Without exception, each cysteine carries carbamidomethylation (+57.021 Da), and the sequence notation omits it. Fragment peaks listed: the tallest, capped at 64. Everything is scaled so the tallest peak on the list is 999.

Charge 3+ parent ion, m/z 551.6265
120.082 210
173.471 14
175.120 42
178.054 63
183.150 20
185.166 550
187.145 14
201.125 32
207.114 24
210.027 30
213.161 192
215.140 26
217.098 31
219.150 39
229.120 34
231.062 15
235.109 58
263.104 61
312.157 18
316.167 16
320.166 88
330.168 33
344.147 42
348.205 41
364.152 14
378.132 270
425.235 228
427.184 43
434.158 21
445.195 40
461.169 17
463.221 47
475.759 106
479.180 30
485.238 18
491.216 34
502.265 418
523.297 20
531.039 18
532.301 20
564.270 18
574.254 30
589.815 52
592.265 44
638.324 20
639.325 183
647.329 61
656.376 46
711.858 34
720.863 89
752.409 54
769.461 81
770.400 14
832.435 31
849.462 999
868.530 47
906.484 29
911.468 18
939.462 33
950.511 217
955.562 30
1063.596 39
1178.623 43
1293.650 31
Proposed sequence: IVFDDLTPLHPTER (99%)
PTMs: none
Theoretical neutral mass: 1651.8570 Da
Intensity explained: 85%
Bond coverage: 11 of 13
Protein: Transcription termination factor Rho (rho, Q1PUV0)
Measured neutral mass: 1651.858 Da
Interpreted peaks:
120.08  immonium F
175.12  y1
185.17  a2
187.15  internal LT-CO
201.13  internal DL-CO
213.16  b2
215.14  internal LT
229.12  internal DL
231.06  internal DD
235.11  internal FD-CO
263.10  internal FD
312.16  internal DLT-H2O
320.17  y5++
330.17  internal DLT
344.15  internal DDL
348.21  internal PLH
378.13  internal FDD
425.24  y7++
445.20  internal DDLT
475.76  y8++
485.24  y4-NH3
491.22  internal FDDL
502.27  y4
523.30  y9-H2O++
532.30  y9++
589.82  y10++
638.32  y11-H2O++
639.33  y5
647.33  y11++
711.86  y12-H2O++
720.86  y12++
752.41  y6
770.40  y13++
832.44  y7-NH3
849.46  y7
950.51  y8
1063.60  y9
1178.62  y10
1293.65  y11

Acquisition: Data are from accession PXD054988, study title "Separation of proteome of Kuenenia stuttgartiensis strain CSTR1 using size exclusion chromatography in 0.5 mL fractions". The biological material was derived from Candidatus Kuenenia stuttgartensis. Sample conditions: run type: fraction series; strain: CSTR1; material: cell extract; extract: size exclusion fraction F18 (0.5 mL); fraction: F18. Peptides were produced with trypsin as the protease. The peptide ions were fragmented by HCD; the mass spectrometer was Orbitrap Fusion.